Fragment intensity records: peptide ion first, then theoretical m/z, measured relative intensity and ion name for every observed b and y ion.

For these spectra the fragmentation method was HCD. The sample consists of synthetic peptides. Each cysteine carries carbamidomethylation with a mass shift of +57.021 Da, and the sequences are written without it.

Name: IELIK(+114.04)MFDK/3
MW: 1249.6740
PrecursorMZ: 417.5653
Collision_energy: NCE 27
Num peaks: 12
147.113 240 y(1)
243.134 999 b(2)
262.140 360 y(2)
356.218 410 b(3)
391.697 150 y(5)(2+)
409.208 450 y(3)
448.239 270 y(6)(2+)
469.302 140 b(4)
504.781 180 y(7)(2+)
540.249 799 y(4)
782.387 729 y(5)
895.471 290 y(6)

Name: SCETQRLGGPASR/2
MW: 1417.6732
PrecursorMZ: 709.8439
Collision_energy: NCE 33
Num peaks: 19
175.119 839 y(1)
248.070 619 b(2)
262.151 100 y(2)
377.113 280 b(3)
407.238 60 y(8)(2+)
430.241 250 y(4)
478.160 100 b(4)
487.262 260 y(5)
495.227 90 b(9)(2+)
521.791 999 y(10)(2+)
544.284 909 y(6)
586.313 180 y(11)(2+)
657.368 769 y(7)
762.320 320 b(6)
875.404 170 b(7)
932.425 110 b(8)
989.447 410 b(9)
1157.537 190 b(11)
1244.569 420 b(12)

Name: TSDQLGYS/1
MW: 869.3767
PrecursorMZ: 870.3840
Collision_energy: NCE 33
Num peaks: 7
189.087 430 b(2)
269.113 170 y(2)
304.114 240 b(3)
432.173 999 b(4)
545.257 370 b(5)
602.278 150 b(6)
765.341 120 b(7)

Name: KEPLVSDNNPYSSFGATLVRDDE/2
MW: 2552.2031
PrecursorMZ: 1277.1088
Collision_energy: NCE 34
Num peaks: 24
258.145 549 b(2)
355.198 120 b(3)
468.282 360 b(4)
534.215 649 y(4)
567.350 699 b(5)
633.284 400 y(5)
654.382 110 b(6)
746.368 430 y(6)
769.409 330 b(7)
778.865 90 y(14)(2+)
847.416 460 y(7)
883.452 150 b(8)
918.453 260 y(8)
975.474 999 y(9)
997.495 280 b(9)
1043.472 50 y(19)(2+)
1122.543 549 y(10)
1146.069 50 b(21)(2+)
1148.540 549 y(21)(2+)
1203.582 80 b(22)(2+)
1209.575 619 y(11)
1296.607 609 y(12)
1459.670 100 y(13)
1556.723 500 y(14)

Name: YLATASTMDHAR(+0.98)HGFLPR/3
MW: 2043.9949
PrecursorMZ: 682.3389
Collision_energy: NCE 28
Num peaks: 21
175.119 20 y(1)
272.172 100 y(2)
277.155 669 b(2)
348.192 130 b(3)
363.706 80 y(6)(2+)
385.256 60 y(3)
449.239 20 b(4)
532.324 30 y(4)
546.297 120 y(9)(2+)
589.346 150 y(5)
719.854 100 y(12)(2+)
726.405 509 y(6)
763.370 300 y(13)(2+)
798.889 290 y(14)(2+)
849.412 360 y(15)(2+)
883.490 30 y(7)
884.931 999 y(16)(2+)
941.473 100 y(17)(2+)
954.527 80 y(8)
1091.586 30 y(9)
1206.613 20 y(10)

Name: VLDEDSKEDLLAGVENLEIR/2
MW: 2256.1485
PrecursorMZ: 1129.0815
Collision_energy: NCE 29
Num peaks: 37
175.119 140 y(1)
213.160 60 b(2)
288.203 210 y(2)
328.187 70 b(3)
417.246 110 y(3)
457.229 20 b(4)
530.330 20 y(4)
572.256 120 b(5)
644.373 190 y(5)
659.288 90 b(6)
773.415 310 y(6)
787.383 80 b(7)
799.941 110 y(14)(2+)
843.457 330 y(15)(2+)
872.484 120 y(7)
900.971 140 y(16)(2+)
916.426 220 b(8)
929.505 849 y(8)
965.492 270 y(17)(2+)
1000.542 999 y(9)
1023.005 270 y(18)(2+)
1031.453 300 b(9)
1079.547 120 y(19)(2+)
1113.626 579 y(10)
1144.537 210 b(10)
1226.710 380 y(11)
1257.621 230 b(11)
1328.658 170 b(12)
1341.737 370 y(12)
1385.679 30 b(13)
1470.780 480 y(13)
1484.748 80 b(14)
1598.875 80 y(14)
1613.791 30 b(15)
1685.907 100 y(15)
1727.833 20 b(16)
1800.934 30 y(16)

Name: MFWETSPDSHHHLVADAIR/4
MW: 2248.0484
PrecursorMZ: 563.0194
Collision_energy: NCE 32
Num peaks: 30
175.119 210 y(1)
279.116 360 b(2)
288.203 20 y(2)
359.240 500 y(3)
419.227 70 y(11)(3+)
447.761 200 y(8)(2+)
465.195 70 b(3)
474.267 170 y(4)
489.920 400 y(13)(3+)
516.291 170 y(9)(2+)
518.931 130 y(14)(3+)
545.304 559 y(5)
552.613 60 y(15)(3+)
584.820 90 y(10)(2+)
594.238 50 b(4)
595.627 60 y(16)(3+)
628.336 350 y(11)(2+)
644.373 599 y(6)
657.654 120 y(17)(3+)
685.850 140 y(12)(2+)
706.677 30 y(18)(3+)
734.376 999 y(13)(2+)
757.457 360 y(7)
777.892 460 y(14)(2+)
828.416 799 y(15)(2+)
892.937 390 y(16)(2+)
894.516 360 y(8)
985.977 30 y(17)(2+)
1031.574 180 y(9)
1168.633 10 y(10)

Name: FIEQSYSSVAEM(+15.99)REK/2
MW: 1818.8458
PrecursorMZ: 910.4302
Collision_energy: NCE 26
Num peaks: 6
715.833 83 y(12)(2+)
779.372 83 y(6)
780.354 250 y(13)(2+)
878.440 999 y(7)
1052.504 166 y(9)
1302.599 83 y(11)

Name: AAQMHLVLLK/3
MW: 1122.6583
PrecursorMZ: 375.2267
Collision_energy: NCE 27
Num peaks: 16
143.081 660 b(2)
147.113 999 y(1)
260.197 516 y(2)
271.140 32 b(3)
361.750 500 y(6)(2+)
373.281 387 y(3)
427.270 467 y(7)(2+)
472.349 387 y(4)
491.299 129 y(8)(2+)
526.818 693 y(9)(2+)
539.240 32 b(5)
585.433 467 y(5)
652.324 32 b(6)
722.492 500 y(6)
751.392 64 b(7)
853.533 403 y(7)

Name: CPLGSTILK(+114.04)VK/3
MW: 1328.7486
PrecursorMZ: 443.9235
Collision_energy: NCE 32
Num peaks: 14
147.113 140 y(1)
246.181 230 y(2)
258.091 50 b(2)
301.205 40 y(4)(2+)
357.747 10 y(5)(2+)
371.175 250 b(3)
428.196 190 b(4)
488.319 779 y(3)
515.228 100 b(5)
601.403 999 y(4)
616.276 240 b(6)
714.487 100 y(5)
729.360 60 b(7)
842.444 10 b(8)